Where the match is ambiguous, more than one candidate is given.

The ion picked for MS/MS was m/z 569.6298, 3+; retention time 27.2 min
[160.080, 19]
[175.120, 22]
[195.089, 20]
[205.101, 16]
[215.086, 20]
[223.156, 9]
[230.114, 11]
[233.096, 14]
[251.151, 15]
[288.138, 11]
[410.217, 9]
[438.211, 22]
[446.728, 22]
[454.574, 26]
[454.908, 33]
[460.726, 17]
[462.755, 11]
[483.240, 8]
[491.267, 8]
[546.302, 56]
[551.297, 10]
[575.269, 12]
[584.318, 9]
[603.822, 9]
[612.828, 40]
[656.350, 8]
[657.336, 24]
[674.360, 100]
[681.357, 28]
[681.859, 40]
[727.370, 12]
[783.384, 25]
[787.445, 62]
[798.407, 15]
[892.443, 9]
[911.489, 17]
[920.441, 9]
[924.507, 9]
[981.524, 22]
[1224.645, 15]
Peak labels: y1 +R (175.120), y5 (546.302), y6 +Q (674.360), y7 +I (787.445), y8 +H (924.507), y8++ (462.755), y9 +G (981.524), y9++ (491.267), y11++ +SV (584.318), y12 +G (1224.645), y12++ (612.828), y13++ +H (681.357), y13+++ (454.574), b2 +MT (233.096), b4 +LH (483.240), b8 (783.384), b9 +H (920.441), b9++ (460.726), y6-H2O (656.350), y6-NH3 (657.336), y12-H2O++ (603.822), b2-H2O (215.086), a2 (205.101), a9 (892.443), int(HG) (195.089), int(LH-CO) (223.156), int(LH) (251.151), y13+++ isotope (454.908), y13++ isotope (681.859)
Rank 1: MTLHGSVGHIQGNSLR, probability 99%
Chemical formula: C71H119N25O22S
Theoretical neutral mass: 1705.8682 Da
Share of listed intensity explained: 81%
Bonds covered: 10 of 15
Protein match: Phytanoyl-CoA dioxygenase (FUG_LOCUS716, A0A4E9D573)
Protein positions: 224-239
Species: Gibberella zeae
Observed mass: 1705.868 Da

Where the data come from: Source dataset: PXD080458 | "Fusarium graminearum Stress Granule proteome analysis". Sample origin: Fusarium graminearum. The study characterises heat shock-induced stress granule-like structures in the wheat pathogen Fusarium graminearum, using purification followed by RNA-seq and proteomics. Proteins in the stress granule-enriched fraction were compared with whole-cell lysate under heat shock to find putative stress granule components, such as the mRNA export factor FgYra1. Sample conditions: extract: stress granule-enriched fraction. The peptides result from digestion with trypsin. Acquisition was done on Q Exactive.